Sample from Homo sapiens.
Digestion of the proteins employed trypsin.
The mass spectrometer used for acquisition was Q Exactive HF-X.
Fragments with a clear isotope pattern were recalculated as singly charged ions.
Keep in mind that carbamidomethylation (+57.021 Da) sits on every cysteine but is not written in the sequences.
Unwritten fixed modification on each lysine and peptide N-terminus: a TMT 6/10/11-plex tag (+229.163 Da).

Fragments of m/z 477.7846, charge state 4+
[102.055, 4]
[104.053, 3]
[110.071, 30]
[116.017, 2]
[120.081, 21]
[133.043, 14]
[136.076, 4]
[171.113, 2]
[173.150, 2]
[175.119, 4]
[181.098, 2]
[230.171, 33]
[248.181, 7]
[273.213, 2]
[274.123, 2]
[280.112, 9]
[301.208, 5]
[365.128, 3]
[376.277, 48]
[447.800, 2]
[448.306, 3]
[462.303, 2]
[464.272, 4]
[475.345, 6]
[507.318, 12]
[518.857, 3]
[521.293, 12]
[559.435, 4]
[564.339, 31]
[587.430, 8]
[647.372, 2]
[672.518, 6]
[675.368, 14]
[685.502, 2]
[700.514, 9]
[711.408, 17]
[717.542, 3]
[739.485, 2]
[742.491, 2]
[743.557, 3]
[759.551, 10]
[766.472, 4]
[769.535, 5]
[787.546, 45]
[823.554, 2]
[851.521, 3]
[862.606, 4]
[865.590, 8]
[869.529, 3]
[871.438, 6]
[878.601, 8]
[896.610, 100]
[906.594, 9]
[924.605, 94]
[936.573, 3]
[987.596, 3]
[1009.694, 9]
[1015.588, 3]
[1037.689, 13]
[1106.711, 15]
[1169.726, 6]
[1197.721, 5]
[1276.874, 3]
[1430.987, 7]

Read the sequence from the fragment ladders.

The uncharged mass of the precursor at m/z 477.7846 (4+) is 1907.109 Da.

y ladder as read from the C-terminus, with water plus a proton (19.018) as the base:
y1 376.277: +357.259 = K(+229.16)
y2 507.318: +131.041 = M
y3 564.339: +57.021 = G
y4 711.408: +147.069 = F
y5 871.438: +160.030 = C(+57.02)
Going from the last y ion to the whole peptide (MH+): 1036.68 = an unresolved gap

b ions: N-terminus first, starting mass one proton (1.007):
b1 587.430: +586.423 = K(+229.16) with the terminal +229.16
b2 700.514: +113.084 = L/I
b3 787.546: +87.032 = S
b4 924.605: +137.059 = H
b5 1037.689: +113.084 = L/I
b6 1197.721: +160.032 = C(+57.02)

Peptide matched to the spectrum: KISHICFGMK, computed mass 1907.109 Da. The masses do not tell L from I, so that choice is not read from the ladders.

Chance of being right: 0.99
Annotation:
376.277	y1
507.318	y2
564.339	y3
711.408	y4
871.438	y5
587.430	b1
700.514	b2
787.546	b3
924.605	b4
1037.689	b5
1197.721	b6
769.535	b3-18
906.594	b4-18
559.435	a1
672.518	a2
759.551	a3
896.610	a4
1009.694	a5
1169.726	a6
274.123	internal IC
365.128	internal CFG
104.053	M immonium
110.071	H immonium
120.081	F immonium
133.043	C(cam) immonium
230.171	tag ion